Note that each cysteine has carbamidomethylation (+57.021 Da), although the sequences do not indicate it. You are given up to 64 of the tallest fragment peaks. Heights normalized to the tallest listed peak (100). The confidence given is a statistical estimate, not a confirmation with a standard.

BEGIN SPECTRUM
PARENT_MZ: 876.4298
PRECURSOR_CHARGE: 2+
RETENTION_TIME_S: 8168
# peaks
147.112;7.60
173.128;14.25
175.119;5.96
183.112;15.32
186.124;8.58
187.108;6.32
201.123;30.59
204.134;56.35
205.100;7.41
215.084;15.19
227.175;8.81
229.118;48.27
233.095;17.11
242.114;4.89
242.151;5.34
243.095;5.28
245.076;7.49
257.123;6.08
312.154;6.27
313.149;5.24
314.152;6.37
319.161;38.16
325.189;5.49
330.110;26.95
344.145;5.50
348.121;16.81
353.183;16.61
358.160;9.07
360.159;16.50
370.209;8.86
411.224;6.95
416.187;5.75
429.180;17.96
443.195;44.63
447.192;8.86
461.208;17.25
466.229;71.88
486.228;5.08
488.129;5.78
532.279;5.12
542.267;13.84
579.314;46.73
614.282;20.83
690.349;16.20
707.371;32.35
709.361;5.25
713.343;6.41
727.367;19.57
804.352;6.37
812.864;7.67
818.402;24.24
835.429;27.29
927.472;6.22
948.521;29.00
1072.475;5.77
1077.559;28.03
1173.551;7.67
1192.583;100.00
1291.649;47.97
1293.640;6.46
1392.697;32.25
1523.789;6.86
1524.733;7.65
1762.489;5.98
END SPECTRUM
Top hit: LDMTVDELQQIFDGK (prob. 99%)
Modified residues: none | Formula: C76H122N18O27S | Calculated monoisotopic mass: 1750.8448 Da | Share of listed intensity explained: 78% | Protein match: LPS biosynthesis protein WbpG (wbpG, Q6MME4) | Protein's organism: Bdellovibrio bacteriovorus | Order taken from the database: L1-D2
Fragment assignments: 147.112 (y1); 186.124 (y2-18); 187.108 (y2-17); 201.123 (a2); 204.134 (y2); 205.100 (internal MT-28); 215.084 (internal MT-18); 229.118 (b2); 233.095 (internal MT); 242.151 (internal LQ); 245.076 (internal DE); 257.123 (internal QQ); 319.161 (y3); 330.110 (internal DMT-18); 344.145 (internal VDE); 348.121 (internal DMT); 358.160 (internal DEL); 360.159 (b3); 370.209 (internal LQQ); 443.195 (b4-18); 447.192 (internal DMTV); 461.208 (b4); 466.229 (y4); 542.267 (b5-18); 579.314 (y5); 690.349 (y6-17); 707.371 (y6); 818.402 (y7-17); 835.429 (y7); 948.521 (y8); 1077.559 (y9); 1173.551 (b10); 1192.583 (y10); 1291.649 (y11); 1392.697 (y12)

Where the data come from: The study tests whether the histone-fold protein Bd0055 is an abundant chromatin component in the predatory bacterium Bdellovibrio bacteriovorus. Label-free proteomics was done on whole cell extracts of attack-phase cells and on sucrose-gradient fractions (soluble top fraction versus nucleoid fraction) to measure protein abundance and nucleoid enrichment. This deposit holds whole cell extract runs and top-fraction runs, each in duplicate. Conditions of this sample: organism: Bdellovibrio bacteriovorus; material: cells; extract: whole cell extract; method: Q Exactive, HCD, 120 min gradient. Digestion was done with trypsin. Fragmentation technique: HCD.